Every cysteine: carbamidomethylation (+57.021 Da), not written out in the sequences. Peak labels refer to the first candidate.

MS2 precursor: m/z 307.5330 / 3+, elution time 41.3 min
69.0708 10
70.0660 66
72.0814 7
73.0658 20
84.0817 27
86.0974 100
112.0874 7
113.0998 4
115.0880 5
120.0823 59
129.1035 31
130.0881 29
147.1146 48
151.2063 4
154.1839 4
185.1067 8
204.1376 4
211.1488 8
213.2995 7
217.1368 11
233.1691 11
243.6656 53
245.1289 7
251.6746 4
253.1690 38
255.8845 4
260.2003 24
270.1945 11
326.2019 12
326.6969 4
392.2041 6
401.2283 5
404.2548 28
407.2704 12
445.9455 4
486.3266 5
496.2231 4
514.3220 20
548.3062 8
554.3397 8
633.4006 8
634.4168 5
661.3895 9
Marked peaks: 147.11 y1+, 260.20 y2+, 407.27 y3+, 204.14 y3++, 554.34 y4+, 326.20 y5++, 404.25 y6++, 270.19 b2+, 514.32 b4+, 661.39 b5+, 129.10 y1-H2O+, 130.09 y1-NH3+, 253.17 b2-NH3+, 486.33 a4+, 392.20 internal PFF, 548.31 internal RPFF, 70.07 imm. P, 84.08 imm. K-NH3, 86.10 imm. L/I, 112.09 imm. R-NH3, 120.08 imm. F
What it could be:
* IRPFFLK (very high, 99%)
PTMs: none
Elemental formula: C47H73N11O8
Bond coverage: 6 of 6
Taxon: Homo sapiens
Precursor neutral mass: 919.577 Da
Termini: one end was not made by the enzyme
Order not fixed by the main ion series: none

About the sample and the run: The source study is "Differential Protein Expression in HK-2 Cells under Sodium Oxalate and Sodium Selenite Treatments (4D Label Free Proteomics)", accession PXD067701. Sample source (organism): Homo sapiens. Conditions of this sample: strain: HK-2; material: cells. The digesting enzyme was trypsin. Instrument: Q Exactive; fragmentation: HCD.